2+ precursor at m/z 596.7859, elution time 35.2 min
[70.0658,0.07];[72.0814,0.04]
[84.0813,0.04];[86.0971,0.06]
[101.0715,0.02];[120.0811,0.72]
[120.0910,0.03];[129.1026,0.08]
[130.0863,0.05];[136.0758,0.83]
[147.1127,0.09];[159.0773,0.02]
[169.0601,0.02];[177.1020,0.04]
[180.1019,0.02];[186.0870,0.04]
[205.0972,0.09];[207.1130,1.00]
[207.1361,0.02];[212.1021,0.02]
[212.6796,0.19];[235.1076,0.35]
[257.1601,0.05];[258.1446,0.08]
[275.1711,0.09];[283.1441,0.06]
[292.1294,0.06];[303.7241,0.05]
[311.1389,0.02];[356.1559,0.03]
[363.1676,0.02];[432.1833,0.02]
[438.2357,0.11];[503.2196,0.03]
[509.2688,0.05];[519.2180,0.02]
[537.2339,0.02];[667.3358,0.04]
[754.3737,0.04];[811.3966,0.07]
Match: AYFGSASAYQK
Probability: 99%
Modified residues: none
Elemental formula: C55H77N13O17
Monoisotopic mass: 1191.5560 Da
Bond coverage: 8 of 10
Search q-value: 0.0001
Protein's organism: Fructobacillus tropaeoli
Stretches of unproven order: A1-Y2, A6-S7
Ions assigned: [(84.0813, "immonium K-NH3"), (101.0715, "immonium Q"), (120.0811, "immonium F"), (129.1026, "y1-H2O"), (130.0863, "y1-NH3"), (136.0758, "immonium Y"), (147.1127, "y1"), (159.0773, "int SA"), (177.1020, "int FG-CO"), (205.0972, "int FG"), (207.1130, "a2"), (235.1076, "b2"), (257.1601, "y2-H2O"), (258.1446, "y2-NH3"), (275.1711, "y2"), (283.1441, "int YF-CO"), (292.1294, "int YQ"), (311.1389, "int YF"), (363.1676, "int AYQ"), (438.2357, "y3"), (509.2688, "y4"), (667.3358, "y6"), (754.3737, "y7"), (811.3966, "y8")]

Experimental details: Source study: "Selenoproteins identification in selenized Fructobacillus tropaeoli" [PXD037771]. The analysed material came from Fructobacillus tropaeoli. Sample conditions: strain: CRL 2034; material: cell-free extract; medium: MRSf; time: 24 h growth; extract: size-exclusion chromatography selenium peak fraction, trypsin digest. The peptides come from proteins digested with trypsin. Setup: Q Exactive HF, HCD.